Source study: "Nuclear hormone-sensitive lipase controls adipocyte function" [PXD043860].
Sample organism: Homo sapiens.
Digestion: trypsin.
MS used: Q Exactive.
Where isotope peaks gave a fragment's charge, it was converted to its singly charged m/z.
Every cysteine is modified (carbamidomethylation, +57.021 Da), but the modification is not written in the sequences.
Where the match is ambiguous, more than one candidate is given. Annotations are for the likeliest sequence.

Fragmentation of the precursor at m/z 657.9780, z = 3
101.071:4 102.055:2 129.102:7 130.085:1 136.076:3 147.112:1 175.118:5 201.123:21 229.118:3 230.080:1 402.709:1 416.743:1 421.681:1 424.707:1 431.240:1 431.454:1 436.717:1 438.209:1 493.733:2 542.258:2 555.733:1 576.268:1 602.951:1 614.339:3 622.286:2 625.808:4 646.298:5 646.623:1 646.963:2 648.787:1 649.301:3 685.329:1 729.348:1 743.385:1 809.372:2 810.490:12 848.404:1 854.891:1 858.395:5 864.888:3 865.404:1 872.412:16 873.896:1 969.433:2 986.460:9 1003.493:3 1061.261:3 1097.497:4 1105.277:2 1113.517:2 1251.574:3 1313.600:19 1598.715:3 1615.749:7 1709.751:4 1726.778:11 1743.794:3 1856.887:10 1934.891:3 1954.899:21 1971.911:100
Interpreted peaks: 175.118 = y1 +R | 614.339 = y5 | 743.385 = y6 +E | 872.412 = y7 +E | 436.717 = y7²⁺ | 986.460 = precursor²⁺ | 1971.911 = precursor | 102.055 = imm E
Best hit: [+42.0106]-ADAEARAEFPEEARPDR (90%)
Modifications: acetylation on the N-terminus
Molecular formula: C82H126N26O31
Calculated mass: 1970.9082 Da
Source protein: Transketolase-like protein 1 (TKTL1, P51854)
Protein positions: 2-18
Taxon: Homo sapiens
Observed mass: 1970.912 Da